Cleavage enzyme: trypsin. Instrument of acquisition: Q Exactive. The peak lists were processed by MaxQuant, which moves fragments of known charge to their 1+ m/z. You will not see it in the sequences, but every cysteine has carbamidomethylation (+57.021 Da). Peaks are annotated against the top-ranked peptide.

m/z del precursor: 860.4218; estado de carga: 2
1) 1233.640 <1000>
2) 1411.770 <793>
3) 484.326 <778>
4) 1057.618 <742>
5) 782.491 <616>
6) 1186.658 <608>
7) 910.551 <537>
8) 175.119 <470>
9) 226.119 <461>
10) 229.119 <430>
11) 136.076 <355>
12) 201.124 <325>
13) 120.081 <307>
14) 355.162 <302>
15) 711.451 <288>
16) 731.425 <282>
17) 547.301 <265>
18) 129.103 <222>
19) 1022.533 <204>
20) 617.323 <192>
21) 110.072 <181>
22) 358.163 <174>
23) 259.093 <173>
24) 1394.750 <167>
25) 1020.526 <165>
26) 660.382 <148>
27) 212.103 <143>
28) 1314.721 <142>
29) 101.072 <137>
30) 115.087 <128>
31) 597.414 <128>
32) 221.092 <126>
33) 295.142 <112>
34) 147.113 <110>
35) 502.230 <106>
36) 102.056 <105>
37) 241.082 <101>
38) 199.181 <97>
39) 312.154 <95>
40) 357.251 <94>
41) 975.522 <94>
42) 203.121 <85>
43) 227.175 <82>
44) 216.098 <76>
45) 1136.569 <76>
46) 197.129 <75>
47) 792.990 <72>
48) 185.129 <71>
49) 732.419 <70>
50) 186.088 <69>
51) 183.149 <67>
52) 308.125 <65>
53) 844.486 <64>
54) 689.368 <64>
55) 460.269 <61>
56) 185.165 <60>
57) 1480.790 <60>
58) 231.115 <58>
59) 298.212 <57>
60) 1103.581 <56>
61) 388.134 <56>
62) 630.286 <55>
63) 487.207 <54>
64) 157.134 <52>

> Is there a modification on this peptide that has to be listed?
No modifications to list.

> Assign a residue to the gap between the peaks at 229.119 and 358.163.
Observed difference: 129.044. Matching residue: glutamate (E). Residue mass: 129.043.

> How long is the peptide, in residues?
Residue count: 14.

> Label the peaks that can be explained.
- 175.119: y1
- 460.269: y3
- 547.301: y4
- 660.382: y5
- 731.425: y6
- 1022.533: y8
- 1136.569: y9
- 1233.640: y10
- 617.323: y10++
- 229.119: b2
- 358.163: b3
- 487.207: b4
- 201.124: a2
- 388.134: EEE internal
- 101.072: immonium Q
- 102.056: immonium E
- 136.076: immonium Y

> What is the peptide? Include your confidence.
VEEEPNYQALSWVR (prob. 0.99)